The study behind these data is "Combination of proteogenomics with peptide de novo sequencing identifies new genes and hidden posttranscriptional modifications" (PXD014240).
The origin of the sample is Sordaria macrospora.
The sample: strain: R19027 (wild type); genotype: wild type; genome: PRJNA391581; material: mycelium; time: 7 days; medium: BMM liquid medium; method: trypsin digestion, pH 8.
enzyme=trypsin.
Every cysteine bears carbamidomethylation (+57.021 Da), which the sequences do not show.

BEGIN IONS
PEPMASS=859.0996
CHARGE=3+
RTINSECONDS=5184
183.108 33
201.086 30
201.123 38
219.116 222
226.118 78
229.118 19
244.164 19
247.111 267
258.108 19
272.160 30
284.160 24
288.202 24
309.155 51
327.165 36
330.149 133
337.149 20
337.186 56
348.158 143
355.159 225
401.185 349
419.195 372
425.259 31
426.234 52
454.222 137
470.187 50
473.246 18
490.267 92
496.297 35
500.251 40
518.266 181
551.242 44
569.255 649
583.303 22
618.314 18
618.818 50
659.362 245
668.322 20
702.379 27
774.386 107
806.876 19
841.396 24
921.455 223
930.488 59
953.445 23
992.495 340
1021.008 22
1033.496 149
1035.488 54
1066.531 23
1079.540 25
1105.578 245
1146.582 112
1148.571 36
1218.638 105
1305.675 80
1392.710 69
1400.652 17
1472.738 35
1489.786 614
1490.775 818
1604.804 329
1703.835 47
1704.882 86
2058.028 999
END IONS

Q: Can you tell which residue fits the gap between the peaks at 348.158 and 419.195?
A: It works out to 71.037, which fits alanine (A) (residue mass 71.037).

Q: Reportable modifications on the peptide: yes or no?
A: Yes; oxidation on M1.

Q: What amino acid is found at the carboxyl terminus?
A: Residue: arginine (R).

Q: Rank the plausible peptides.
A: M[+15.9949]VTAVPGAEVDPSSLLAFDYAHLR
ID confidence: near certain, 99%

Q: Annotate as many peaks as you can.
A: [(201.086, "AE internal"), (201.123, "VT internal"), (219.116, "a2+"), (226.118, "PGA internal"), (229.118, "EV internal"), (247.111, "b2+"), (258.108, "GAE internal"), (272.160, "VTA internal"), (284.160, "b3-CH4SO+"), (288.202, "y2+"), (330.149, "b3-H2O+"), (348.158, "b3+"), (355.159, "PGAE internal"), (401.185, "b4-H2O+"), (419.195, "b4+"), (425.259, "y3+"), (490.267, "a5+"), (496.297, "y4+"), (500.251, "b5-H2O+"), (518.266, "b5+"), (569.255, "PGAEVD internal"), (659.362, "y5+"), (774.386, "y6+"), (921.455, "y7+"), (992.495, "y8+"), (1021.008, "y19-NH3++"), (1105.578, "y9+"), (1472.738, "y13-NH3+"), (1489.786, "y13+"), (1604.804, "y14+"), (2058.028, "y19+")]

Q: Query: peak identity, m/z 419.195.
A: Ion: b4+. m/z: 419.195. Corresponds to the first 4 residues (MVTA), charge 1+.

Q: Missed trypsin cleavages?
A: None.